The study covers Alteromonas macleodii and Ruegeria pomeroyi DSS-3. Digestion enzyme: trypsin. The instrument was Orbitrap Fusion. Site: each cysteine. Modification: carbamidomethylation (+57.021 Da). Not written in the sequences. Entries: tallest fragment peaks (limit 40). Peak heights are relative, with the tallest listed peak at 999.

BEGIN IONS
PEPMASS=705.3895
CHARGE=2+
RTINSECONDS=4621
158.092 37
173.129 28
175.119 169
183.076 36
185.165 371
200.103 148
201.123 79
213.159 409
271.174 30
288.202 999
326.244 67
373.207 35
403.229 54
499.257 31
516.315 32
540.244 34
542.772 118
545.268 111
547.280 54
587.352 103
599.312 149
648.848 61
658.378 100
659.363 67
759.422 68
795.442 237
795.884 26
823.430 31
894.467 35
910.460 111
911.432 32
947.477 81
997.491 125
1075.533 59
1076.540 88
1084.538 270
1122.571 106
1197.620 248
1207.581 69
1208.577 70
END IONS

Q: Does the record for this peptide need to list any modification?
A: No modification to report.

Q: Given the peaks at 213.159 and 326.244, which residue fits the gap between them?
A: Difference 113.085, in line with leucine or isoleucine (L/I) (residue mass 113.084).

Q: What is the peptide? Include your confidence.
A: IVLSSDHAAIDLR, probability 99%

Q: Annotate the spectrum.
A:
m/z 175.119: y1
m/z 288.202: y2
m/z 403.229: y3
m/z 516.315: y4
m/z 587.352: y5
m/z 795.442: y7
m/z 499.257: y9++
m/z 1084.538: y10
m/z 542.772: y10++
m/z 1197.620: y11
m/z 599.312: y11++
m/z 648.848: y12++
m/z 213.159: b2
m/z 326.244: b3
m/z 823.430: b8
m/z 894.467: b9
m/z 1122.571: b11
m/z 158.092: y1-NH3
m/z 271.174: y2-NH3
m/z 185.165: a2
m/z 173.129: int LS-CO
m/z 201.123: int LS

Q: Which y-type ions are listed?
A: y1, y2, y3, y4, y5, y7, y9, y10, y11 and y12.

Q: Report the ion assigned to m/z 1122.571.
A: At m/z 1122.571: b11, corresponding to the first 11 residues (IVLSSDHAAID), charge 1+.

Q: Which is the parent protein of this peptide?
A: Ribose 5-phosphate isomerase B (rpiB, Q5LNM3, Ruegeria pomeroyi), residues 7 to 19.